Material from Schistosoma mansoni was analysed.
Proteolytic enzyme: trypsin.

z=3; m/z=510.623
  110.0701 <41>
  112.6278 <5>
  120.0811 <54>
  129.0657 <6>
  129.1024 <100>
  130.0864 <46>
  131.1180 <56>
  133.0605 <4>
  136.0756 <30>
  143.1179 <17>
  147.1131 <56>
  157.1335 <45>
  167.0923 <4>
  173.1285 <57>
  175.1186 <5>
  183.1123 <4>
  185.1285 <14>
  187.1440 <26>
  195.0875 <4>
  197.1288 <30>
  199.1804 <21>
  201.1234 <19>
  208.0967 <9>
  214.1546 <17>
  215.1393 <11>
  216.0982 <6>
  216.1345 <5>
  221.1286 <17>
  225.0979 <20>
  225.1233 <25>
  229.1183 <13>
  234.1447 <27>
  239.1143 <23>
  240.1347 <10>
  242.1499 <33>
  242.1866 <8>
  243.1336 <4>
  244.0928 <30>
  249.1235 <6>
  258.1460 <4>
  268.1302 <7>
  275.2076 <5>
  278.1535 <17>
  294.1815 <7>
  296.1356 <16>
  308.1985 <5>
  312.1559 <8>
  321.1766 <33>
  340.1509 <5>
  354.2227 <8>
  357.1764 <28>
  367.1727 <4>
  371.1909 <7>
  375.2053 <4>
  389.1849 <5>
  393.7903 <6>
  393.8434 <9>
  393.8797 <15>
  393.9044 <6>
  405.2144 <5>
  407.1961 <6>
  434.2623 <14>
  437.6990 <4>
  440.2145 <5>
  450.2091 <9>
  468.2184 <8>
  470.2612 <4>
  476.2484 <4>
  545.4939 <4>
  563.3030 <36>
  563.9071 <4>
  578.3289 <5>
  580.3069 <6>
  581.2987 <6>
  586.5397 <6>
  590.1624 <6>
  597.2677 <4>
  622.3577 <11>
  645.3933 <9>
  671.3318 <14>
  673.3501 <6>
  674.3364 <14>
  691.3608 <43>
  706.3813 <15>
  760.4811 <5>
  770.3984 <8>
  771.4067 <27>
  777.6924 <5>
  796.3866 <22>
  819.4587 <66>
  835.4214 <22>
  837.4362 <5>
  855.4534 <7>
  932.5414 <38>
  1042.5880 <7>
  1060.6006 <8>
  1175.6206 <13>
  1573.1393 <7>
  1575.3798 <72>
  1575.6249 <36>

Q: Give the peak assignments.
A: y1 147.1131; y2 234.1447; y3 321.1766; y4 434.2623; y5 563.3030; y6 691.3608; y7 819.4587; y8 932.5414; y9 1060.6006; y10 1175.6206; b2 242.1499; b4 470.2612; y1-18 129.1024; y1-17 130.0864; y2-18 216.1345; y6-18 673.3501; y6-17 674.3364; y9-18 1042.5880; b2-17 225.1233; b5-18 580.3069; b5-17 581.2987; a2 214.1546; int(QID) 357.1764; int(QEL) 371.1909

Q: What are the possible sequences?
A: LQIDQLKQELSSK, probability 0.99
Another precursor seems to contribute: SHAATLETLNDQIEQLKK (4+), giving b2 225.0979; y2 275.2076; b3 296.1356; b4 367.1727; b5 468.2184; y5 645.3933